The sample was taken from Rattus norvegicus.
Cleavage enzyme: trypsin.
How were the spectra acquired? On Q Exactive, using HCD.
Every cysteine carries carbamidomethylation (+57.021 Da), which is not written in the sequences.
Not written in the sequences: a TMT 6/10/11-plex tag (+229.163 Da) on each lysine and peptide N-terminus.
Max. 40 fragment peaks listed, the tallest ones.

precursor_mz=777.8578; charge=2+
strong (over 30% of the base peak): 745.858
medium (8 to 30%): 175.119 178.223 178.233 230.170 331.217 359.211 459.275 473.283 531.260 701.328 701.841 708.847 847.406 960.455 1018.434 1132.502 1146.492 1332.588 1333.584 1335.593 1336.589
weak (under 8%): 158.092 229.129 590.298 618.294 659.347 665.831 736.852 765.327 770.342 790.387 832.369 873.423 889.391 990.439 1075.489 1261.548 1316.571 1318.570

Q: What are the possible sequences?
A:
1. EGDSM[Oxidation]MGEQVAR, probability 0.99

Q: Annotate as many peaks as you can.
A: 175.119 y1, 473.283 y4, 659.347 y6, 790.387 y7, 359.211 b1, 531.260 b3, 618.294 b4, 765.327 b5, 158.092 y1-NH3, 229.129 y2-NH3, 873.423 y8-CH4SO, 960.455 y9-CH4SO, 1075.489 y10-CH4SO, 1132.502 y11-CH4SO, 701.328 b5-CH4SO, 832.369 b6-CH4SO, 889.391 b7-CH4SO, 1018.434 b8-CH4SO, 1146.492 b9-CH4SO, 331.217 a1, 590.298 a4, 745.858 prec-CH4SO^2, 230.170 tag ion

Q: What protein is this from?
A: Prostaglandin reductase 1 (Ptgr1, P97584), residues 59 to 70.

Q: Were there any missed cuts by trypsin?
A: Zero missed sites.

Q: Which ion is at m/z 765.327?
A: Peak m/z 765.327 -> b5: the first 5 residues (EGDSM), charge 1+.